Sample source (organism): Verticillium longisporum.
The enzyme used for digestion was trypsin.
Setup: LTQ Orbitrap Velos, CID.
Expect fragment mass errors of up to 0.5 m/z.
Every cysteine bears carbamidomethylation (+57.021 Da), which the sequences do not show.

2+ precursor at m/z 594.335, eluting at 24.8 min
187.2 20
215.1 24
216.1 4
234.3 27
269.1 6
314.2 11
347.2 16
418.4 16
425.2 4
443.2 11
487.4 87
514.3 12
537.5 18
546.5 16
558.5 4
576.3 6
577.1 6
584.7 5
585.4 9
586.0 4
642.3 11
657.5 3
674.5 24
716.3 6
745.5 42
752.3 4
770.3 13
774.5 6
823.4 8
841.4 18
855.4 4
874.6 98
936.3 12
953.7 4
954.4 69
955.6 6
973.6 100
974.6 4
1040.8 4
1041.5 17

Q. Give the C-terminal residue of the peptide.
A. K = lysine.

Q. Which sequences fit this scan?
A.
1. TLVEAQQAISK [confident]

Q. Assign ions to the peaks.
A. 234.3 -> y2, 347.2 -> y3, 418.4 -> y4, 546.5 -> y5, 674.5 -> y6, 745.5 -> y7, 874.6 -> y8, 973.6 -> y9, 487.4 -> y9^2, 215.1 -> b2, 314.2 -> b3, 443.2 -> b4, 514.3 -> b5, 642.3 -> b6, 770.3 -> b7, 841.4 -> b8, 954.4 -> b9, 1041.5 -> b10, 657.5 -> y6-NH3, 425.2 -> b4-H2O, 752.3 -> b7-H2O, 823.4 -> b8-H2O, 187.2 -> a2, 585.4 -> precursor-H2O^2, 974.6 -> y9 iso1

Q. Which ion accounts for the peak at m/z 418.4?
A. It is y4 at m/z 418.4: the last 4 residues (AISK), charge 1+.